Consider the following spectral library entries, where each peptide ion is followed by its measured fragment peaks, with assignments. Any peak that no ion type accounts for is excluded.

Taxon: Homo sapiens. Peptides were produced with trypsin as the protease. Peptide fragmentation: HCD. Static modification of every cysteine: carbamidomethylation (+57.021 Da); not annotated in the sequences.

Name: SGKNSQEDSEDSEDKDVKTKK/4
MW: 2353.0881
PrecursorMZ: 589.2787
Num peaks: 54
129.102 100 y1-H2O
130.086 11 y1-NH3
145.061 8 b2
147.113 21 y1
175.071 11 internal-DS-CO
186.124 15 internal-GK
189.087 10 internal-SE-CO
199.071 9 internal-SE-H2O
203.066 11 internal-DS
217.082 21 internal-SE
227.066 12 internal-ED-H2O
230.150 17 internal-KT
245.077 11 internal-ED
273.156 11 b3
275.208 20 y2
301.648 12 b6++
302.213 20 y5++
314.099 14 internal-EDS-H2O
332.109 15 internal-EDS
357.656 9 b7-NH3++
358.245 9 y3-H2O
369.188 9 b4-H2O
370.172 8 b4-NH3
376.255 26 y3
387.199 24 b4
415.171 9 b8-NH3++
423.683 13 b8++
423.774 8 y7++
474.230 28 b5
481.287 11 y8++
504.350 20 y4
584.278 10 b6-H2O
585.261 10 b6-NH3
602.289 25 b6
603.419 16 y5
637.833 12 y11-H2O++
646.838 69 y11++
702.354 23 y12-H2O++
711.360 30 y12++
718.447 15 y6
731.333 11 b7
737.352 9 y19+++
745.870 12 y13-H2O++
754.875 49 y13++
803.384 15 y14-H2O++
812.389 55 y14++
829.331 8 b8-NH3
846.357 13 b8
846.542 12 y7
867.905 19 y15-H2O++
876.910 27 y15++
961.568 13 y8
1177.644 9 y10
1292.665 8 y11
Conf.: very strong, 99%